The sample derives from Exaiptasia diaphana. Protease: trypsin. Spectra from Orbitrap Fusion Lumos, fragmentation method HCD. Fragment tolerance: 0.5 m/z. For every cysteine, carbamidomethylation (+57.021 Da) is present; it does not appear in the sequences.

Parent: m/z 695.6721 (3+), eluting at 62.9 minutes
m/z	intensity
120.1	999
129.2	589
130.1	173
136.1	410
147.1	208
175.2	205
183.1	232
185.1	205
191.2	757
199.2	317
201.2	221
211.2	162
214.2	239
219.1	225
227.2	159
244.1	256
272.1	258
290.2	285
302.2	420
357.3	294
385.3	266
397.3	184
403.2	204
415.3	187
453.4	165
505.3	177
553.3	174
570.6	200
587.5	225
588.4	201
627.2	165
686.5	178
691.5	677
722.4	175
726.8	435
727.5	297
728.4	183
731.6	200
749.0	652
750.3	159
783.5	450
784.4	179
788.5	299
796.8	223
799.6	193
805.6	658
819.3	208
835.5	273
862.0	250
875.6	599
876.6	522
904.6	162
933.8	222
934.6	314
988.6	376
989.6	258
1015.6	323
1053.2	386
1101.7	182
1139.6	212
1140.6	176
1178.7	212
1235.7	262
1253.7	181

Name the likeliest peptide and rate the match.
AFDDAIAELDQLKEESYK, confident

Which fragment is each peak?
* 120.1 = immonium F
* 129.2 = y1-H2O
* 136.1 = immonium Y
* 147.1 = y1
* 191.2 = a2
* 199.2 = y3²⁺
* 201.2 = b2-H2O
* 219.1 = b2
* 397.3 = y3
* 570.6 = y9²⁺
* 627.2 = y10²⁺
* 691.5 = y11²⁺
* 726.8 = y12²⁺
* 783.5 = y13²⁺ or y6
* 819.3 = y14²⁺
* 933.8 = y16²⁺
* 1139.6 = y9
* 1140.6 = y9 M+1